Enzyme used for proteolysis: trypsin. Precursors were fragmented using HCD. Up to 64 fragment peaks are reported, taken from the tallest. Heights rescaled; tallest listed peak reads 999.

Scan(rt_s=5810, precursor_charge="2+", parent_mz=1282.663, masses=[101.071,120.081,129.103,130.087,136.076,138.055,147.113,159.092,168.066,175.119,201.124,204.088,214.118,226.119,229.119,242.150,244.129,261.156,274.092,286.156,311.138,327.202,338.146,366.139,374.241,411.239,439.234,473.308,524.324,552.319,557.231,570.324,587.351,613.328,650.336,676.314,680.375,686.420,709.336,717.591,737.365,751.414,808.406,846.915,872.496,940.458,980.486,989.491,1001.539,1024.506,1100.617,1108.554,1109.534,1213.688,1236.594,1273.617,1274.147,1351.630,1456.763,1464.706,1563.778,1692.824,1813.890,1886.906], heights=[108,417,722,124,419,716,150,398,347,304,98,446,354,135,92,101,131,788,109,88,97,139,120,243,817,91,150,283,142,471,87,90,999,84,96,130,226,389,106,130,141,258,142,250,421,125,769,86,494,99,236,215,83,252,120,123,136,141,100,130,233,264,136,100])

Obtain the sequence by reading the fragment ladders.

Precursor at m/z 1282.663 and 2+, hence neutral mass 2563.311 Da.

y series, read from the C-terminus, beginning at water plus a proton (19.018):
y1 147.113: +128.095 = K
y2 261.156: +114.043 = N
y3 374.241: +113.085 = L/I
y4 473.308: +99.067 = V
y5 587.351: +114.043 = N
y6 686.420: +99.069 = V
y7 872.496: +186.076 = W
y8 1001.539: +129.043 = E
y9 1100.617: +99.078 = V
y10 1213.688: +113.071 = L/I
y12 1456.763: +243.075 = a gap, perhaps D + Q, or E + N
y(n) 1813.890: +357.127 = residues not identified by this step
How far from the last y ion to MH+? 750.43 = residues not identified by this step

Take a proton (1.007) as the start and read the b series from the N-terminus:
b(n) 439.234: +438.227 = residues not identified by this step
b(n) 552.319: +113.085 = L/I
b(n) 680.375: +128.056 = Q
b(n) 751.414: +71.039 = A
b(n) 980.486: +229.072 = a gap, perhaps D + N
b(n) 1108.554: +128.068 = Q
b(n) 1236.594: +128.040 = Q
b(n) 1351.630: +115.036 = D
b(n) 1464.706: +113.076 = L/I
b(n) 1563.778: +99.072 = V
b(n) 1692.824: +129.046 = E

Combined: (438.227 Da)LQA(229.072 Da)QQDLVEWVNVLNK. These steps give only the mass of each gap. Read L as L or I.

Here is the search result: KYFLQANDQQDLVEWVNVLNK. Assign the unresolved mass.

438.227 Da is KYF, whose residues add up to 438.227.
229.072 Da is ND, whose residues add up to 229.070.
Total: 2563.307 Da calculated, 2563.311 Da from the precursor.

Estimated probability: 0.99
Explained peaks:
101.071,imm Q
120.081,imm F
129.103,y1-H2O
130.087,y1-NH3
136.076,imm Y
147.113,y1
159.092,imm W
201.124,internal DL-CO
214.118,internal VN
229.119,internal DL
242.150,internal LQ
244.129,y2-NH3
261.156,y2
286.156,internal WV
311.138,internal YF
327.202,internal NVL
374.241,y3
411.239,a3
439.234,b3
473.308,y4
524.324,a4
552.319,b4
570.324,y5-NH3
587.351,y5
676.314,b11++
680.375,b5
686.420,y6
751.414,b6
846.915,b14++
872.496,y7
980.486,b8
989.491,b16++
1001.539,y8
1100.617,y9
1108.554,b9
1213.688,y10
1236.594,b10
1274.147,prec-NH3++
1351.630,b11
1456.763,y12
1464.706,b12
1563.778,b13
1692.824,b14
1813.890,y15